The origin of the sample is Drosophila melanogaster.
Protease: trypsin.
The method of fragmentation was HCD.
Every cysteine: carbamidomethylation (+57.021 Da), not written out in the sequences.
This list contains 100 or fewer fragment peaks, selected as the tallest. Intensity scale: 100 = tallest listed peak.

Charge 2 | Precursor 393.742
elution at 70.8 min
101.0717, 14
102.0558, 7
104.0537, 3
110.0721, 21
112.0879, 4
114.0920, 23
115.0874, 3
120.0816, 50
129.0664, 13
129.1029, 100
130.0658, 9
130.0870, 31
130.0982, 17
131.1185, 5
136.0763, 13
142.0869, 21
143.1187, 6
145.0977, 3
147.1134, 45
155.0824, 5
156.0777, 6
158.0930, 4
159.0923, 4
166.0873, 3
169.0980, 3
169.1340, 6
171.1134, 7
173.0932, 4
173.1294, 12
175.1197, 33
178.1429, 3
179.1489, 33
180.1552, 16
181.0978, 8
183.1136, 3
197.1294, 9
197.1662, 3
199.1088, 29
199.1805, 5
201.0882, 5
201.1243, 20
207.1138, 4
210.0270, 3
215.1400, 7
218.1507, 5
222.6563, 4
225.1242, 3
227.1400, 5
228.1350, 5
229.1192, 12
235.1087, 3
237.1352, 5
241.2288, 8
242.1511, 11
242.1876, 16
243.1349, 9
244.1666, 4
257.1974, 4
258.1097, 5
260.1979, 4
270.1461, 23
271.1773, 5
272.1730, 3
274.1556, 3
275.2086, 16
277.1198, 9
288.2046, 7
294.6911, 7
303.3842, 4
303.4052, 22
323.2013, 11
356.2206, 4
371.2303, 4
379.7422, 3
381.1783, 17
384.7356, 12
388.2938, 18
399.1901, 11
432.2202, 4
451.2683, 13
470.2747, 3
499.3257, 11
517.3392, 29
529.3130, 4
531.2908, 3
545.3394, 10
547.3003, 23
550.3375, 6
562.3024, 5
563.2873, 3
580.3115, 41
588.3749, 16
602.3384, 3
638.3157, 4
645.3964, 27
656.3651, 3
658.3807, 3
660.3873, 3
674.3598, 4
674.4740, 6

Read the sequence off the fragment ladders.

With a charge of 2+, the precursor at m/z 393.742 amounts to 785.469 Da as a neutral molecule.

y-ion series, C-terminus onward, starting at 19.018 (water plus a proton):
y1 147.1134: +128.0956 = K
y2 275.2086: +128.0952 = K
y3 388.2938: +113.0852 = L/I
y4 517.3392: +129.0454 = E
y5 588.3749: +71.0357 = A
y6 645.3964: +57.0215 = G
Last y ion to whole peptide (MH+): 141.08 = L/I with the terminal +27.99

b series read N-terminus first; origin at a proton (1.007):
b1 142.0869: +141.0796 = L/I with the terminal +27.99
b2 199.1088: +57.0219 = G
b3 270.1461: +71.0373 = A
b4 399.1901: +129.0440 = E
Taking water and the last b ion from MH+ leaves 369.28 = a gap, left open

The spectrum matches (fo)-LGAELKK, whose calculated mass is 785.465 Da. These steps cannot tell L from I.

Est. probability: 0.85
Fragment matches: 147.1134 (y1 +K), 275.2086 (y2 +K), 388.2938 (y3 +L), 517.3392 (y4 +E), 588.3749 (y5 +A), 294.6911 (y5++), 645.3964 (y6 +G), 323.2013 (y6++), 142.0869 (b1 +(fo)-L), 199.1088 (b2 +G), 270.1461 (b3 +A), 399.1901 (b4 +E), 129.1029 (y1-H2O), 130.0870 (y1-NH3), 257.1974 (y2-H2O), 499.3257 (y4-H2O), 181.0978 (b2-H2O), 381.1783 (b4-H2O), 114.0920 (a1), 171.1134 (a2), 242.1511 (a3), 384.7356 (prec-H2O++), 258.1097 (int(GAE)), 371.2303 (int(ELK)), 102.0558 (imm E)